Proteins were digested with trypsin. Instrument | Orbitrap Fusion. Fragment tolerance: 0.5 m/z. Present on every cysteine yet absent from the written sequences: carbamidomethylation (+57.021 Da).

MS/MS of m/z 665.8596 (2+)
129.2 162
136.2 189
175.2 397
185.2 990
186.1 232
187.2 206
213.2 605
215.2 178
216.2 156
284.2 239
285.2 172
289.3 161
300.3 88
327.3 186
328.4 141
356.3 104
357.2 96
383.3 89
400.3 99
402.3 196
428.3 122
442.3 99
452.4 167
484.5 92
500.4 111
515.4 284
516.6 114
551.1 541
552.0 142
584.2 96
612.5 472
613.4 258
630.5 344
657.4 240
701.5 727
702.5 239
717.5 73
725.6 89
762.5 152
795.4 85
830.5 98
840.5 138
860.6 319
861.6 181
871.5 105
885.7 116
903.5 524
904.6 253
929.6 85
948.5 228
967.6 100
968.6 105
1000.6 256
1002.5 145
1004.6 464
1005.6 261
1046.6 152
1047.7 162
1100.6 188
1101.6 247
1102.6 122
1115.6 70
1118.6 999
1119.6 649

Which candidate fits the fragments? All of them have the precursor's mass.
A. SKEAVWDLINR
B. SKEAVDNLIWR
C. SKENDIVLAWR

Answer: A

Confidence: 0.98
Annotation: 175.2 y1 +R | 289.3 y2 +N | 402.3 y3 +I | 630.5 y5 +DL | 1115.6 y9 | 216.2 b2 +SK | 701.5 b6 | 929.6 b8 +DL | 968.6 y8-H2O | 327.3 b3-H2O | 515.4 y4 or b5 | 702.5 b6 13C